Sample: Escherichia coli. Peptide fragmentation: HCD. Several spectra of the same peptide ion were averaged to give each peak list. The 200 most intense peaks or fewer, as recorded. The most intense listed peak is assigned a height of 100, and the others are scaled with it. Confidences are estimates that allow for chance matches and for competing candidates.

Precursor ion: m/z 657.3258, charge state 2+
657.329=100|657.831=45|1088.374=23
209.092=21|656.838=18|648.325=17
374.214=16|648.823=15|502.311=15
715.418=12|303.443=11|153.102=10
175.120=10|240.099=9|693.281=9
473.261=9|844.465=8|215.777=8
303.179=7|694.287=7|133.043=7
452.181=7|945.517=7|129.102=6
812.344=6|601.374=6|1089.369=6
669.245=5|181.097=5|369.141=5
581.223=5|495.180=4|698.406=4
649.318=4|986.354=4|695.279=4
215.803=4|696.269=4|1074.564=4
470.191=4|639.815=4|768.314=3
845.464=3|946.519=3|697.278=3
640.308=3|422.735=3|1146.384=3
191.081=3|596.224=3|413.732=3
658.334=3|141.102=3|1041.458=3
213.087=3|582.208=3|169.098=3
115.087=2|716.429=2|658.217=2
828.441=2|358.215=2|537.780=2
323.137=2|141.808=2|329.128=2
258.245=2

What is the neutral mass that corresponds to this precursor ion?
Result 1312.637 Da; calc: (m/z − 1.00728) × 2.

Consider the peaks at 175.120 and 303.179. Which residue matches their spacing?
The distance between the peaks is 128.059, which fits the residue mass of glutamine (Q), 128.059.

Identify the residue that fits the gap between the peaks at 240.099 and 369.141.
The gap amounts to 129.042; the matching residue is glutamate (E) at residue mass 129.043.

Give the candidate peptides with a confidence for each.
Q[-17.0265]QETENVKAQR
Probability correct: 99%

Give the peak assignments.
657.329	precursor++
657.831	precursor++ M+1
648.325	precursor-H2O++
374.214	y3+
648.823	precursor-H2O++ M+1
502.311	y4+
715.418	y6+
175.120	y1+
240.099	b2+
473.261	y8++
844.465	y7+
303.179	y2+
452.181	b4-H2O+
945.517	y8+
812.344	b7+
601.374	y5+
369.141	b3+
581.223	b5-H2O+
698.406	y6-NH3+
649.318	precursor-H2O++ M+2
1074.564	y9+
470.191	b4+
845.464	y7+ M+1
946.519	y8+ M+1
422.735	y7++
413.732	y7-H2O++
658.334	precursor++ M+2
582.208	b5-NH3+
716.429	y6+ M+1
358.215	y6++
537.780	y9++

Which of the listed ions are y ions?
y1, y2, y3, y4, y5, y6, y7, y8 and y9.

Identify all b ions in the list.
b2, b3, b4 and b7.

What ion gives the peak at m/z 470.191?
The signal at m/z 470.191 corresponds to b4+, namely the first 4 residues (QQET), charge 1+.